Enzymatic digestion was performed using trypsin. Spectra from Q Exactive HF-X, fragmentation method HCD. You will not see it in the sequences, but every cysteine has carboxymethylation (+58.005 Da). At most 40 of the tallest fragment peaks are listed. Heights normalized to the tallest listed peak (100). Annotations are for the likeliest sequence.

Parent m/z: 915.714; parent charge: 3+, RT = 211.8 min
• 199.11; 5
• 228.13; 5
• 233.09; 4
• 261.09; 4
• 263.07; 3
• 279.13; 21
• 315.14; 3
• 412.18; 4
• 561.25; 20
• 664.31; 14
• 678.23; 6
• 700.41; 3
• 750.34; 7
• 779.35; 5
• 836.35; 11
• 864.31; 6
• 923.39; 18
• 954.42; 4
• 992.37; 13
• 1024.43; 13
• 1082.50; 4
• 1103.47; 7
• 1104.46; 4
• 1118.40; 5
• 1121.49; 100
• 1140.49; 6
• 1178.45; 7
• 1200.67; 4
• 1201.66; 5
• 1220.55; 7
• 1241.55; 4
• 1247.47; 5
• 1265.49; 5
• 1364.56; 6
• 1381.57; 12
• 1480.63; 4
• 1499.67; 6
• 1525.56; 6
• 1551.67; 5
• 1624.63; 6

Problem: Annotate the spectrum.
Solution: 664.31 -> y6, 836.35 -> y8, 923.39 -> y9, 1024.43 -> y10, 1121.49 -> y11, 561.25 -> y11++, 1220.55 -> y12, 1381.57 -> y13, 1480.63 -> y14, 678.23 -> b6, 864.31 -> b7, 992.37 -> b8, 1178.45 -> b9, 1265.49 -> b10, 1364.56 -> b11, 1525.56 -> b12, 1624.63 -> b13, 1103.47 -> y11-H2O, 1104.46 -> y11-NH3, 199.11 -> b2-NH3, 1247.47 -> b10-H2O, 228.13 -> int. GLG, 233.09 -> int. VC-CO, 261.09 -> int. VC

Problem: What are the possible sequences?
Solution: KSDCGEWQWSVCVPTSGDCGLGTR
ID confidence: very strong, 99%

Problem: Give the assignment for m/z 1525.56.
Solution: The signal at m/z 1525.56 corresponds to b12, namely the first 12 residues (KSDCGEWQWSVC), charge 1+.

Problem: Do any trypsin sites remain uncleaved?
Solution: The enzyme failed to cut after K1, giving a count of 1.